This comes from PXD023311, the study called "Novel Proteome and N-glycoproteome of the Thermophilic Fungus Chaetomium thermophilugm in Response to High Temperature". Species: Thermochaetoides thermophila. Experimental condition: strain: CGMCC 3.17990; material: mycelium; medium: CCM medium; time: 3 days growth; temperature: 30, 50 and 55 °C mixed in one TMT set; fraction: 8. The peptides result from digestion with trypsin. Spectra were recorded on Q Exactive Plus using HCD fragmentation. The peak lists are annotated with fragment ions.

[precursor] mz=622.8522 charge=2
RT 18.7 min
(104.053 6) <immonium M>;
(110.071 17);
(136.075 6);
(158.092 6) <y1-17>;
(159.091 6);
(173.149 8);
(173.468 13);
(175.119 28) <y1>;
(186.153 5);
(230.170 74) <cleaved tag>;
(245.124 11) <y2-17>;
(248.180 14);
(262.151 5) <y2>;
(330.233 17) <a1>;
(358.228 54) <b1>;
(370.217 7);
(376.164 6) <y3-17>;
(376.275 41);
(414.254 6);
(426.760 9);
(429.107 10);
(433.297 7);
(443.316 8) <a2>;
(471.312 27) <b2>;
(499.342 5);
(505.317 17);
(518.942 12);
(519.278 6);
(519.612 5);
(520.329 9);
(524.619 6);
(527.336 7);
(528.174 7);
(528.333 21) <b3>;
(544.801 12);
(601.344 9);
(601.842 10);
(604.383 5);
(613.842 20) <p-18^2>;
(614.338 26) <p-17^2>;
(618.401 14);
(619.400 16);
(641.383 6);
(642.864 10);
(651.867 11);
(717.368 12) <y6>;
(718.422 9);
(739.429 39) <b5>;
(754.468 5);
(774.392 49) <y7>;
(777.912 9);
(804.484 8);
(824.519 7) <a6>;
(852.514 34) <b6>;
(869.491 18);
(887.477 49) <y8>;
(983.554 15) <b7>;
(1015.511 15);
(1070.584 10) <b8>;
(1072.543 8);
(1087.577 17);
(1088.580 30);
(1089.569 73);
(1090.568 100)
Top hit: [TMT6plex]-QIGPNLMSR
Estimated confidence: very strong, 99%
Modifications: a TMT 6/10/11-plex tag on the N-terminus
Molecular formula: C50[13C]4H94N15[15N]O15S
Calculated monoisotopic mass: 1243.6910 Da
Precursor error: -0.9 ppm
Matched intensity: 46%
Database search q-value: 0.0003
Source protein: Uncharacterized protein (CTHT_0026990, G0S6V3)
Protein positions: 182-190
Taxon: Chaetomium thermophilum